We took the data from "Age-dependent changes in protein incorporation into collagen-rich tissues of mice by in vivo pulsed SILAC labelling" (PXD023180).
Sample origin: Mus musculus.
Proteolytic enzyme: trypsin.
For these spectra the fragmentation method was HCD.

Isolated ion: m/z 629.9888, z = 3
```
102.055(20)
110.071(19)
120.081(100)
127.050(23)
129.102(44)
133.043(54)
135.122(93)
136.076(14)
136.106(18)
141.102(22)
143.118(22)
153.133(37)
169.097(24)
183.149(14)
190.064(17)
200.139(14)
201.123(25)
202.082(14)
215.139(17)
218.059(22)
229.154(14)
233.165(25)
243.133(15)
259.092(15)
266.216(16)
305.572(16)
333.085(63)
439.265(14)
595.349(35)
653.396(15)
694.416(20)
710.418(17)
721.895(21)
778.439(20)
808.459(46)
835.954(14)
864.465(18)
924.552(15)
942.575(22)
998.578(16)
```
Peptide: C(+57.02)GDLEEELK(+6.02)NVTNNLK(+6.02)
Probability correct: 0.99
Share of listed intensity explained: 58%
Source protein: Tropomyosin alpha-4 chain (Tpm4, Q6IRU2)
Species: Mus musculus
Stretches of unproven order: E5-L8, T12-N14
Annotation:
m/z 135.122: y1-H2O
m/z 333.085: b3
m/z 133.043: a1
m/z 808.459: y7
m/z 153.133: y1
m/z 595.349: y5
m/z 201.123: internal-VT
m/z 218.059: b2
m/z 942.575: y8
m/z 721.895: y12++
m/z 694.416: y6
m/z 102.055: imm(E)
m/z 778.439: y13++
m/z 864.465: y15++
m/z 136.106: y1-NH3
m/z 190.064: a2
m/z 215.139: internal-LE-CO
m/z 266.216: y2
m/z 259.092: internal-EE
m/z 243.133: internal-LE
m/z 835.954: y14++